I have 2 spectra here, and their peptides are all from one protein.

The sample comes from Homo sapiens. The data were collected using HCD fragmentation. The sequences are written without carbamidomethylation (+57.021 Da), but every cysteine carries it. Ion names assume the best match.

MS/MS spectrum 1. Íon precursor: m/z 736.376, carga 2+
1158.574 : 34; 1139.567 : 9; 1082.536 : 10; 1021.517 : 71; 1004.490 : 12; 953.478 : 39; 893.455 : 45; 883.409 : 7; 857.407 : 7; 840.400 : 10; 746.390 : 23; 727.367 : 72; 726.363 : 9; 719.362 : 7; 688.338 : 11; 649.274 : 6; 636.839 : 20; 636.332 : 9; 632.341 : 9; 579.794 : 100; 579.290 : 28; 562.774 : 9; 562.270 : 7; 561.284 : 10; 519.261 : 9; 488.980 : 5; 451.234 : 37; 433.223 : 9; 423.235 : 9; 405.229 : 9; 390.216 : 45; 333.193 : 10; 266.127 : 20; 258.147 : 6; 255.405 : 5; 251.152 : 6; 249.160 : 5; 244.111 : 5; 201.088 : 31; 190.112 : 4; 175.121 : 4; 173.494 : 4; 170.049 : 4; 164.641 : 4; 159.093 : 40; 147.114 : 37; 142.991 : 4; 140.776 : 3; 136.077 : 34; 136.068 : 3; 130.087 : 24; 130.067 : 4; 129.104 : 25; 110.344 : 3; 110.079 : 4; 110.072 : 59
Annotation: 147.114 is y(1) +K, 333.193 is y(2) +W, 390.216 is y(3) +G, 519.261 is y(4) +E, 632.341 is y(5) +L, 746.390 is y(6) +N, 893.455 is y(7) +F, 1021.517 is y(8) +Q, 1158.574 is y(9) +H, 579.794 is y(9)^2+, 636.332 is y(10)^2+ +I, 201.088 is b(2) +Q(+0.98)A, 451.234 is b(4) +IH, 579.290 is b(5) +Q, 726.363 is b(6) +F, 840.400 is b(7) +N, 953.478 is b(8) +L, 1082.536 is b(9) +E, 1139.567 is b(10) +G, 129.104 is y(1)-H2O, 130.087 is y(1)-NH3, 1004.490 is y(8)-NH3, 433.223 is b(4)-H2O, 561.284 is b(5)-H2O, 562.270 is b(5)-NH3, 423.235 is a(4), 727.367 is precursor-H2O^2+, 244.111 is internal GW, 251.152 is internal IH, 266.127 is internal HQ, 110.072 is immonium H, 159.093 is immonium W
Best candidate: Q(+0.98)AIHQFNLEGWK
Confidence: almost certain

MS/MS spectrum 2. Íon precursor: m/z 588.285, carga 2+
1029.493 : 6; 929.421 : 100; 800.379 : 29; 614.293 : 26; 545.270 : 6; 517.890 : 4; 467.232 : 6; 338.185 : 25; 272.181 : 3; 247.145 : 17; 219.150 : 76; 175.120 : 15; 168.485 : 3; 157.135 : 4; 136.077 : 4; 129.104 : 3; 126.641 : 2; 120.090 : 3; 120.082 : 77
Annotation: 175.120 is y(1) +R, 338.185 is y(2) +Y, 467.232 is y(3) +E, 614.293 is y(4) +F, 800.379 is y(5) +W, 929.421 is y(6) +E, 247.145 is b(2) +FV, 219.150 is a(2), 120.082 is immonium F, 136.077 is immonium Y
Best candidate: FVEWFEYR
Confidence: almost certain

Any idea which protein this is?
Centromere protein P (CENPP, Q6IPU0).

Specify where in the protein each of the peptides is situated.
QAIHQFNLEGWK (40-51), FVEWFEYR (173-180).

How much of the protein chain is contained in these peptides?
Coverage = 20/288 residues = 7%.